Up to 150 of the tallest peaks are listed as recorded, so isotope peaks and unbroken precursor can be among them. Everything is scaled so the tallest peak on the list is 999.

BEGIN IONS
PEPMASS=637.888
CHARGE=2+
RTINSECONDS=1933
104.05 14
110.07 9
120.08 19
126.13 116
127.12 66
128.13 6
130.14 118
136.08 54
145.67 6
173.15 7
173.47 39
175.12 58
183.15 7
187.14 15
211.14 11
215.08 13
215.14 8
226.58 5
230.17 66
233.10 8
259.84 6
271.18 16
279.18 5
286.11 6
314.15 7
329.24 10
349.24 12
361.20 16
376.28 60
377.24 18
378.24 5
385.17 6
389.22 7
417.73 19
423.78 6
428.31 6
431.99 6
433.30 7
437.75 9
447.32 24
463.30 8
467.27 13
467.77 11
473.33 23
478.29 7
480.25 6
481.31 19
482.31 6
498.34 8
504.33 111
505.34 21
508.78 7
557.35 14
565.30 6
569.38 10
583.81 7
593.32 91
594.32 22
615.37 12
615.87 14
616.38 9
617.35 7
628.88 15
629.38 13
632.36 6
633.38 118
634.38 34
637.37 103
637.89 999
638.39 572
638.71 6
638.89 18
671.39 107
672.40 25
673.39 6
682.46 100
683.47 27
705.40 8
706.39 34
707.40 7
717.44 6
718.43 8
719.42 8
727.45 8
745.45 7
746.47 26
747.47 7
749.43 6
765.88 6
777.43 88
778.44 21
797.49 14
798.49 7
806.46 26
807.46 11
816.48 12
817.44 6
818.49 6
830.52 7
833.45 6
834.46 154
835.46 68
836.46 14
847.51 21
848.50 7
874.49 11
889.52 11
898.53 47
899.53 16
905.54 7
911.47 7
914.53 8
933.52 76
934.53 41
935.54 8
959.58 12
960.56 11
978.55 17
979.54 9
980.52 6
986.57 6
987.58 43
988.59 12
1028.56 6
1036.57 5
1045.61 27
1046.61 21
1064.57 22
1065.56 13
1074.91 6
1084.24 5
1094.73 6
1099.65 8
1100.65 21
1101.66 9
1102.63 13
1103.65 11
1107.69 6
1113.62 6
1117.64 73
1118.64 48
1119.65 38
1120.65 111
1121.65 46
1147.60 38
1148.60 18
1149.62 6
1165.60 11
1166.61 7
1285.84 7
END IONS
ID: [TMT6plex]-FTDIAPLLR
Conf.: confident
Lower-ranked matches: none
Modified residues: a TMT 6/10/11-plex tag on the N-terminus; Bonds covered: 8 of 8; Species: Chlamydomonas reinhardtii; Observed mass: 1273.761 Da; Residues whose order the peaks leave open: none
Annotation: 120.08 immonium F, 126.13 reporter ion, 127.12 reporter ion, 128.13 reporter ion, 130.14 reporter ion, 175.12 y1, 230.17 whole tag, 271.18 y2-NH3, 349.24 a1, 377.24 b1, 378.24 b1 13C, 478.29 b2, 481.31 y4-NH3, 482.31 y4-NH3 13C, 498.34 y4, 569.38 y5, 593.32 b3, 594.32 b3 13C, 628.88 prec-H2O 2+, 629.38 prec-H2O 2+ 13C, 637.89 prec 2+, 638.39 prec 2+ 13C, 638.89 prec 2+ 13C2, 682.46 y6, 683.47 y6 13C, 706.39 b4, 707.40 b4 13C, 777.43 b5, 778.44 b5 13C, 797.49 y7, 798.49 y7 13C, 874.49 b6, 898.53 y8, 899.53 y8 13C, 959.58 a7, 987.58 b7, 988.59 b7 13C, 1100.65 b8, 1101.66 b8 13C
Likely interfering peptide: [TMT6plex]-VVENYVMTIEGAK[TMT6plex] (3+), giving 376.28 y1, 428.31 b2, 447.32 y2, 504.33 y3, 557.35 b3, 633.38 y4, 671.39 b4, 746.47 y5, 834.46 b5, 847.51 y6, 933.52 b6, 978.55 y7, 1064.57 b7

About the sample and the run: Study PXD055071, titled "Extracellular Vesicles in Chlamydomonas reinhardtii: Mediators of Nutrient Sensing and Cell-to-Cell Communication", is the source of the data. The specimen is from Chlamydomonas reinhardtii. Sample details: material: extracellular vesicles from culture medium. Proteolysis was carried out with trypsin. Instrument and fragmentation method: Orbitrap Fusion, HCD.